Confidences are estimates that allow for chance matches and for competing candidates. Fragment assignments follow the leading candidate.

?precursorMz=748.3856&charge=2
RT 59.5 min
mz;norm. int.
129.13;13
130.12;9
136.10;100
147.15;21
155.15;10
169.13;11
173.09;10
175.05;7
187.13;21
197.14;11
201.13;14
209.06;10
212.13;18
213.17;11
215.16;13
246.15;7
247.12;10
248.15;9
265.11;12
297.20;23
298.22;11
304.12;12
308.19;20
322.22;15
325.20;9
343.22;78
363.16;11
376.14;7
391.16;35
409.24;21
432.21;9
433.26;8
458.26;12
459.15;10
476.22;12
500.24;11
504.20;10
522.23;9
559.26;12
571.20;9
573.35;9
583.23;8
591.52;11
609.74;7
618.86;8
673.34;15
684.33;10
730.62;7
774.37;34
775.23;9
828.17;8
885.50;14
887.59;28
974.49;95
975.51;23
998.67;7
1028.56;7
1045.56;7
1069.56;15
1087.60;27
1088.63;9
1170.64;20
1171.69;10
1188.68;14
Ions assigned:
147.15 y1 +K
246.15 y2 +V
343.22 y3 +P
458.26 y4 +D
559.26 y5 +T
673.34 y6 +N
774.37 y7 +T
887.59 y8 +L
974.49 y9 +S
1087.60 y10 +L
1188.68 y11 +T
308.19 b3 +SGY
409.24 b4 +T
522.23 b5 +L
129.13 y1-18
325.20 y3-18
1069.56 y10-18
1170.64 y11-18
391.16 b4-18
504.20 b5-18
136.10 immonium Y
775.23 y7 iso1
975.51 y9 iso1
1088.63 y10 iso1
1171.69 y11-18 iso1
Proposed peptide: SGYTLSLTNTDPVK
Reliability: almost certain
Mods: none
Calculated mass: 1494.7566 Da
Precursor error: +0.0 ppm
Matched intensity: 61%
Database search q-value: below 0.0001
Precursor neutral mass: 1494.757 Da

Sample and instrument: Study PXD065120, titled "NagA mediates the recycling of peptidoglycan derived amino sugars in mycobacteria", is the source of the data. The biological source of the sample is Mycolicibacterium smegmatis. The sample: material: whole cells; medium: Middlebrook 7H9; time: mid-exponential phase (OD600 0.8); genotype: nagA deletion mutant. Proteolysis was carried out with trypsin. MS instrument: Orbitrap Fusion. Low-resolution MS/MS; allow 0.5 m/z on fragment masses.